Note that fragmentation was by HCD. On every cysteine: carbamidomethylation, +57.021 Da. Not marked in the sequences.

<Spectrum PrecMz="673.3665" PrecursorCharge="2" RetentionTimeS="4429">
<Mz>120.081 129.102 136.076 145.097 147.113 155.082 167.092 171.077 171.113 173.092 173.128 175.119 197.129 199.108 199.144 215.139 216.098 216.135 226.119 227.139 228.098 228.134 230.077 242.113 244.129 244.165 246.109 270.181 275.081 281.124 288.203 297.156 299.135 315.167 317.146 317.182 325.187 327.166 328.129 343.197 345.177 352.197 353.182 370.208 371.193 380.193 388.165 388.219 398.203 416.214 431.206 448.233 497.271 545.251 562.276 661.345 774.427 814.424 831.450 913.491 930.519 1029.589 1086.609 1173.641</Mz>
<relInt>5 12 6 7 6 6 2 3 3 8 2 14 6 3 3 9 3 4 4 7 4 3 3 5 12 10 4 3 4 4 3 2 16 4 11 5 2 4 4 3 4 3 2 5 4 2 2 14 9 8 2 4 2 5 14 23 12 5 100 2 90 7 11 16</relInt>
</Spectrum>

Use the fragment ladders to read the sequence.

The precursor at m/z 673.3665, charge 2+, has a neutral mass of 1344.718 Da.

y-ion ladder, read starting at the C-terminus, from H2O plus a proton (19.018):
y1 175.119: +156.101 = R
y2 288.203: +113.084 = L/I
y3 448.233: +160.030 = C(+57.02)
y4 562.276: +114.043 = N
y5 661.345: +99.069 = V
y6 774.427: +113.082 = L/I
y7 831.450: +57.023 = G
y8 930.519: +99.069 = V
y9 1029.589: +99.070 = V
y10 1086.609: +57.020 = G
y11 1173.641: +87.032 = S
MH+ minus the last y ion: 172.08 = a gap that fits A + T (order open)

b ladder, starting at 1.007 for a proton, read from the N-terminus:
b2 173.092: +172.085 = a gap that fits A + T (order open)
b4 317.146: +144.054 = a gap that fits G + S (order open)
b5 416.214: +99.068 = V

Combined: [gap 172.085]SGVVGLVNCLR. These steps give only the mass of each gap. L is written for L/I.

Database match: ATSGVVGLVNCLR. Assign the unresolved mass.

AT weighs 172.085, for the gap of 172.085.
Whole peptide: calculated 1344.718 Da, measured 1344.718.

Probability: 99%
Peak identities: 175.12 -> y1, 288.20 -> y2, 448.23 -> y3, 562.28 -> y4, 661.35 -> y5, 774.43 -> y6, 831.45 -> y7, 930.52 -> y8, 1029.59 -> y9, 1086.61 -> y10, 1173.64 -> y11, 173.09 -> b2, 317.15 -> b4, 416.21 -> b5, 431.21 -> y3-NH3, 545.25 -> y4-NH3, 814.42 -> y7-NH3, 913.49 -> y8-NH3, 155.08 -> b2-H2O, 242.11 -> b3-H2O, 299.14 -> b4-H2O, 398.20 -> b5-H2O, 497.27 -> b6-H2O, 145.10 -> a2, 388.22 -> a5, 171.11 -> int(GL), 199.14 -> int(VV), 226.12 -> int(SGV-H2O), 228.10 -> int(TSG-H2O), 244.13 -> int(SGV), 246.11 -> int(TSG), 270.18 -> int(VGL), 275.08 -> int(NC), 343.20 -> int(SGVV), 345.18 -> int(TSGV), 388.17 -> int(NCL)